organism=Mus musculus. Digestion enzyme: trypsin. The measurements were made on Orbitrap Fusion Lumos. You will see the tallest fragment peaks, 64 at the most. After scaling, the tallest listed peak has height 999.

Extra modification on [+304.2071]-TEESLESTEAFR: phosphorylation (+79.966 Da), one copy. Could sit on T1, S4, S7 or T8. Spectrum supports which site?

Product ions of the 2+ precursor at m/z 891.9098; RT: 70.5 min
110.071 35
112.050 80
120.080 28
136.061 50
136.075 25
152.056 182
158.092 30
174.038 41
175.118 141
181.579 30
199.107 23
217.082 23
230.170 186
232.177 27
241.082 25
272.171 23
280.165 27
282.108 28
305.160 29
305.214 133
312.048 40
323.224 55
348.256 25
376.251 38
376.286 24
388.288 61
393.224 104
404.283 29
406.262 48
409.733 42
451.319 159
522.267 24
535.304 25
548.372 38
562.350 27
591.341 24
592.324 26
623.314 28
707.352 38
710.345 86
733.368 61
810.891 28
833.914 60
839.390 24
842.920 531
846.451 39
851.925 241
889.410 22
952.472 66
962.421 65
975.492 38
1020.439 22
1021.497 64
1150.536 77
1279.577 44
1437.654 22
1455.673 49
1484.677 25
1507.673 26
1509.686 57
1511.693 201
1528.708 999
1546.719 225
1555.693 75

The site of modification is S4; the peptide is [+304.2071]-TEES[+79.9663]LESTEAFR. The modification must be on S4, not on T1, to fit b1 at 406.262 and b2 at 535.304. The signal assigned to y6 at 710.345, y7 at 839.390 and y8 at 952.472 is compatible with S4 and not with S7. With the modification on S4 there is a fit to y5 at 623.314, y6 at 710.345 and y8 at 952.472; with it on T8 there is not.

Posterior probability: 99%
Matched peaks: 120.080 immonium F, 158.092 y1-NH3, 175.118 y1, 305.160 y2-NH3, 305.214 intact tag, 393.224 y3, 406.262 b1, 522.267 y4, 535.304 b2, 623.314 y5, 710.345 y6, 733.368 b4-H3PO4, 839.390 y7, 842.920 parent-H3PO4++, 846.451 b5-H3PO4, 952.472 y8, 975.492 b6-H3PO4, 1021.497 y9-H3PO4, 1150.536 y10-H3PO4, 1279.577 y11-H3PO4